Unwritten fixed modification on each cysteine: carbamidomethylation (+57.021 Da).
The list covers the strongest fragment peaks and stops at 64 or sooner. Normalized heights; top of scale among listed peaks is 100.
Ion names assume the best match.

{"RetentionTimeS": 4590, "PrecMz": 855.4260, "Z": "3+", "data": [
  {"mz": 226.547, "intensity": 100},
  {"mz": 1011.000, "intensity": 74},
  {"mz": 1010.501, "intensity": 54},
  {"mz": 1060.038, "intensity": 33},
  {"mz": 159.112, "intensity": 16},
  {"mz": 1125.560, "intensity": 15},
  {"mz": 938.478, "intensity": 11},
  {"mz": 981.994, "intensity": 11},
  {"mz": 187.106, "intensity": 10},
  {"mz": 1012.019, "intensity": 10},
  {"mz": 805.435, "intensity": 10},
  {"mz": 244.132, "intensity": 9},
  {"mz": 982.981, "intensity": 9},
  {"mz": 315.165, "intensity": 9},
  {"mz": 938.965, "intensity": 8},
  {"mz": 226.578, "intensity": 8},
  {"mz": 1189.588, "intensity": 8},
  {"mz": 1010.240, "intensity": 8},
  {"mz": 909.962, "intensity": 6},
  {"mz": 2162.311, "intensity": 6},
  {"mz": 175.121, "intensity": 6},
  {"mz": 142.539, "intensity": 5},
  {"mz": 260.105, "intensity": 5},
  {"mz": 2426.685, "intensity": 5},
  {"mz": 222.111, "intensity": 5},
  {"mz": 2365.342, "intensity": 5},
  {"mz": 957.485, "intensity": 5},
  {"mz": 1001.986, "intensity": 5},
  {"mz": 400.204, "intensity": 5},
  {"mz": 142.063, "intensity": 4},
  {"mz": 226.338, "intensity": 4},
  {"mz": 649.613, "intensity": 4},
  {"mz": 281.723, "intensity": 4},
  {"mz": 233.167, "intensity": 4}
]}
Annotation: 175.121 y1 +R; 909.962 y16++; 938.478 y17++ +G; 981.994 y18++ +S; 1010.501 y19++ +G; 1060.038 y20++ +V; 1125.560 y21++ +M; 1189.588 y23++ +GA; 187.106 b2 +SV; 244.132 b3 +G; 315.165 b4 +A; 1001.986 y19-NH3++; 159.112 a2; 1011.000 y19++ M+1
Best candidate: SVGAMVGSGGIVAITEDRCMVEVAR - 0.90
Modified residues: only the fixed ones | Formula: C105H182N32O36S3 | Calculated monoisotopic mass: 2563.2557 Da | Explained intensity: 55% | Bonds covered: 9 of 24 | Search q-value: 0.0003 | Order taken from the database: S1-V2, G10-A24

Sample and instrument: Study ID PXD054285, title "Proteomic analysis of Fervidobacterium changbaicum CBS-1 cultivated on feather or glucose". The sample was obtained from Fervidobacterium changbaicum. Sample details: strain: CBS-1; genome: CP026721. The digest was prepared with trypsin. Note that the instrument was Orbitrap Exploris 480.